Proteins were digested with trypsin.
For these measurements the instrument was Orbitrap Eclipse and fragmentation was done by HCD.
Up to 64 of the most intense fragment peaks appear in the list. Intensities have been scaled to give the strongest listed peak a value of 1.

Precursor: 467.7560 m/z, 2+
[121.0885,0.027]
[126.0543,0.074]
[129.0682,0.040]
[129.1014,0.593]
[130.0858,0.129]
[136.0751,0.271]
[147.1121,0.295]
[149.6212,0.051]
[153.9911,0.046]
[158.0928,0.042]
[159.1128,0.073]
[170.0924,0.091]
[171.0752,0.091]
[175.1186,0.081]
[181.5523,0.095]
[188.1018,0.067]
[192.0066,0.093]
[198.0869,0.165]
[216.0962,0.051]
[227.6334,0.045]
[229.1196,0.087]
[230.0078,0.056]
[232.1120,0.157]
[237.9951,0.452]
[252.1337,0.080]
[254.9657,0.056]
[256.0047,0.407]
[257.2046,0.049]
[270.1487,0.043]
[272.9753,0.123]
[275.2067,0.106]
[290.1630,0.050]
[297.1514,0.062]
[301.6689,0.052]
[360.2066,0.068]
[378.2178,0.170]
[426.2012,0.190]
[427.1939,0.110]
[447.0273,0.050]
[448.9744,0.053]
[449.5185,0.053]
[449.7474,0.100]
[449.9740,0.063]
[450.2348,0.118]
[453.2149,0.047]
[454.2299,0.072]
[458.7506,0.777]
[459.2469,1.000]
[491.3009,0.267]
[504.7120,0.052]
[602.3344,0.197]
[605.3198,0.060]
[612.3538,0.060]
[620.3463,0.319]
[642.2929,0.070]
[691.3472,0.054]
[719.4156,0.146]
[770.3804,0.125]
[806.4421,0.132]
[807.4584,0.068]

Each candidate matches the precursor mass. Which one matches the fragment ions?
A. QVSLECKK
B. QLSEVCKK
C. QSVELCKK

Best fit: C

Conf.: 99%
Assignments: y1 at 147.11, y2 at 275.21, y3 at 378.22, y4 at 491.30, y5 at 620.35, y6 at 719.42, y6^2 at 360.21, y7 at 806.44, b2 at 216.10, y1-H2O at 129.10, y1-NH3 at 130.09, y5-H2O at 602.33, y5-H2O^2 at 301.67, b2-H2O at 198.09, b3-H2O at 297.15, b4-H2O at 426.20, b6-H2O at 642.29, b7-H2O at 770.38, a2 at 188.10, prec-H2O^2 at 458.75, prec-NH3^2 at 459.25, internal VE at 229.12, internal CK at 232.11